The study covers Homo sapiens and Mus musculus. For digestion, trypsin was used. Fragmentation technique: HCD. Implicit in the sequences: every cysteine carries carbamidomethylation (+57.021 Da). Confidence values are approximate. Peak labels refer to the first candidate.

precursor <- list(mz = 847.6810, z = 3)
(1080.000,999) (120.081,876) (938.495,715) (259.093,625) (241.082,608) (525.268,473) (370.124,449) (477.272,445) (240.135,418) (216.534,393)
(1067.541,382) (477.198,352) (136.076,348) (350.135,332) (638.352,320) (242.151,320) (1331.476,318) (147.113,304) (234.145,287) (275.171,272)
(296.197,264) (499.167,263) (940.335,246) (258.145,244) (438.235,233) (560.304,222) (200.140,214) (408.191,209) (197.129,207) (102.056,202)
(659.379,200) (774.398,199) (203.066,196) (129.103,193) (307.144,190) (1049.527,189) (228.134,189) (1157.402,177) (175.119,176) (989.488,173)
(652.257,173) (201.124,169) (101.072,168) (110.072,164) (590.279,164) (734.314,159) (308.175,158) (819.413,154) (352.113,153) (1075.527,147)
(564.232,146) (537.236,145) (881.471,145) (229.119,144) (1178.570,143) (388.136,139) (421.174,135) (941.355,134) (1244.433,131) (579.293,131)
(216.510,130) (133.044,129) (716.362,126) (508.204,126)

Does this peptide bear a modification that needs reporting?
No, none.

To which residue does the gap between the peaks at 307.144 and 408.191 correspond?
They sit 101.047 apart, and that matches threonine (T) (residue mass 101.048).

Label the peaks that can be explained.
147.113 y1 +K, 307.144 y2 +C, 408.191 y3 +T, 537.236 y4 +E, 652.257 y5 +D, 1157.402 y9, 1244.433 y10 +S, 1331.476 y11 +S, 203.066 b2 +SD, 350.135 b3 +F, 421.174 b4 +A, 508.204 b5 +S, 129.103 y1-H2O, 477.198 internal PTYD, 590.279 internal PTYDL, 101.072 Q immonium, 102.056 E immonium, 120.081 F immonium, 133.044 C(cam) immonium, 136.076 Y immonium

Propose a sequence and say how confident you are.
- SDFASPTYDLISSGCCQDETCK, almost certain